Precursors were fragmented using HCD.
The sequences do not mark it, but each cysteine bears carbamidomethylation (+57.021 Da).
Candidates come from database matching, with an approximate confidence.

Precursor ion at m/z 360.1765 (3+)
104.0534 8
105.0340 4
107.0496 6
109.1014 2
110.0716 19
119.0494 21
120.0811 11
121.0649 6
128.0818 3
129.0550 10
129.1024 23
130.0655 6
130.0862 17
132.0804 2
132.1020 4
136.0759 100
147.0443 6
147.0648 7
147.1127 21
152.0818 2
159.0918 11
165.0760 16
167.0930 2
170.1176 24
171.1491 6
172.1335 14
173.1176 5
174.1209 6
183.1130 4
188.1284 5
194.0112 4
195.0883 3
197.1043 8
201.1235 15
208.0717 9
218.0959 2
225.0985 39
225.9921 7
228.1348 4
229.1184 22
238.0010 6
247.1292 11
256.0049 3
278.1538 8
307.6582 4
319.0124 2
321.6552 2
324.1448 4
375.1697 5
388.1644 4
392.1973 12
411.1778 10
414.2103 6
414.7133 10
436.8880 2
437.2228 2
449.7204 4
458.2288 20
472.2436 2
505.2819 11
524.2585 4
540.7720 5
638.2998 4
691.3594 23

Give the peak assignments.
  104.0534 imm M
  110.0716 imm H
  129.1024 y1-H2O
  130.0862 y1-NH3
  136.0759 imm Y
  147.1127 y1
  159.0918 imm W
  197.1043 int(SH-CO)
  225.0985 int(SH)
  228.1348 int(IN)
  278.1538 y2
  324.1448 int(HW)
  375.1697 y3-NH3
  388.1644 b3
  392.1973 y3
  411.1778 int(SHW)
  414.7133 y6²⁺
  449.7204 y7-NH3²⁺
  458.2288 y7²⁺
  505.2819 y4
  524.2585 int(SHWI)
  691.3594 y5

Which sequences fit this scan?
YSHWINMK, 99%

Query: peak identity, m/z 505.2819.
That's y4 at m/z 505.2819, in other words the last 4 residues (INMK), charge 1+.

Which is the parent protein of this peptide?
UDP-glucuronosyltransferase 2B15 (UGT2B15, P54855), residues 33 to 40; it is shared, with other genes numbering 1.

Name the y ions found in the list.
y1, y2, y3, y4, y5, y6 and y7.